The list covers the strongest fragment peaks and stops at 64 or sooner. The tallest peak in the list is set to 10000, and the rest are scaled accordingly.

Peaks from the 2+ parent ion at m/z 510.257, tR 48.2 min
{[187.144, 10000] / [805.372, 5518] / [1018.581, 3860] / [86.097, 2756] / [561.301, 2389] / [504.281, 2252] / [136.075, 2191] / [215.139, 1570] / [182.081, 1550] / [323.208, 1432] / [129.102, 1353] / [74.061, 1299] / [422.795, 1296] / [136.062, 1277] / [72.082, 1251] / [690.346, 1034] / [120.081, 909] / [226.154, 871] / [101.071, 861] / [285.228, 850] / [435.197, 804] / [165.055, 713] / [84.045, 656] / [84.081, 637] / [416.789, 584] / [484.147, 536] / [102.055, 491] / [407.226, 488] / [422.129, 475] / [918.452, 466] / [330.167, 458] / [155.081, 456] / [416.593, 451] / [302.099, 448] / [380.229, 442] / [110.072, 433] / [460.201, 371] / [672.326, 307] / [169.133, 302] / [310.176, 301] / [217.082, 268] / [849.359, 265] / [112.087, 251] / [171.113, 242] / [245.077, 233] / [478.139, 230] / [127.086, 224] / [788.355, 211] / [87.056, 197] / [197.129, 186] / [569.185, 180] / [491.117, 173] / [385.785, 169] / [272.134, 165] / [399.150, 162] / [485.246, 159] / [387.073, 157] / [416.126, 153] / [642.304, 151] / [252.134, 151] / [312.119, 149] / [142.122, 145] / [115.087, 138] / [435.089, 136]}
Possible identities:
* TLDEGPPKY - 99%
Modifications: none | Chemical formula: C46H70N10O16 | Matched intensity: 66% | Cleavages seen: 8 of 8 | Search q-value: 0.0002 | Protein match: Peptidyl-prolyl cis-trans isomerase FKBP3 (FKBP3, Q00688) | Location: 103-111 | Taxon: Homo sapiens | Neutral mass: 1018.499 Da
Interpreted peaks: 74.06 a1, 84.05 immonium E-H2O, 84.08 immonium K-NH3, 86.10 immonium L/I, 102.06 immonium E, 127.09 internal GP-CO, 136.08 immonium Y, 155.08 internal GP, 182.08 y1, 187.14 a2, 197.13 b2-H2O, 215.14 b2, 217.08 internal DE-CO, 226.15 internal PK, 245.08 internal DE, 252.13 internal GPP, 302.10 internal DEG, 310.18 y2, 323.21 internal PPK, 330.17 b3, 380.23 internal GPPK, 399.15 internal DEGP, 407.23 y3, 504.28 y4, 561.30 y5, 690.35 y6, 805.37 y7, 918.45 y8

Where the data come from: organism=Homo sapiens. Conditions of this sample: extract: MHC class I immunoprecipitated peptides. The spectra come from peptides that were not subjected to protease digestion. Instrument | orbitrap.